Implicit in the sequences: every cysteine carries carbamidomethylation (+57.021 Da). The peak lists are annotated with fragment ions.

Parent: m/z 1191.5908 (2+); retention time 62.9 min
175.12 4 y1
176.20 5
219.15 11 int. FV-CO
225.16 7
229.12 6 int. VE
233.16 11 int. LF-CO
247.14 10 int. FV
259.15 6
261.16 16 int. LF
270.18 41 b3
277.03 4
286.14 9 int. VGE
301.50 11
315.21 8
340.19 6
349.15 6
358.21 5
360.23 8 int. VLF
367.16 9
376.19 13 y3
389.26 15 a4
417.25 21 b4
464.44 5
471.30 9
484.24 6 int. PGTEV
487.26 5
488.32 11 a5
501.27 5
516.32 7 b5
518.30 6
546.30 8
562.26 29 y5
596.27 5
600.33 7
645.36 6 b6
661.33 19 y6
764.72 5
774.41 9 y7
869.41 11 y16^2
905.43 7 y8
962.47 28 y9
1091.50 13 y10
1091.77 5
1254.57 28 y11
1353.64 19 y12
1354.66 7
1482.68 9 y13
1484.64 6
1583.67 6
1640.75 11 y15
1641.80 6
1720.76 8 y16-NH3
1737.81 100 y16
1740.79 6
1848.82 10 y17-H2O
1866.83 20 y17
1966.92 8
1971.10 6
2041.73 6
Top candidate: GVLFVEPGTEVYEGMIVGENSR
Match probability: 99%
Modified residues: none
Molecular formula: C105H164N26O35S
Precursor mass error: +4.1 ppm
Matched intensity: 74%
Backbone bonds with an ion: 16 of 21
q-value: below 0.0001
Precursor neutral mass: 2381.167 Da

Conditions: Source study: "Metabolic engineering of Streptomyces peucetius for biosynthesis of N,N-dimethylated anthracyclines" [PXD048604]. The sample was prepared from Streptomyces peucetius subsp. caesius. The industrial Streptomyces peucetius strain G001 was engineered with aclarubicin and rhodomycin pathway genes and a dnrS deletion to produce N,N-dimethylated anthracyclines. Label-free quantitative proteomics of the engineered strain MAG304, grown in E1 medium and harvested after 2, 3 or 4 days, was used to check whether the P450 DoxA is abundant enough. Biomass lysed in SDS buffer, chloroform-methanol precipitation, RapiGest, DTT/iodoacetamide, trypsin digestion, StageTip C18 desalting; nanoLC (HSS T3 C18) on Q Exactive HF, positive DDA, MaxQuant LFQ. Proteins were proteolysed with trypsin. Instrument = Q Exactive HF; fragmentation = HCD.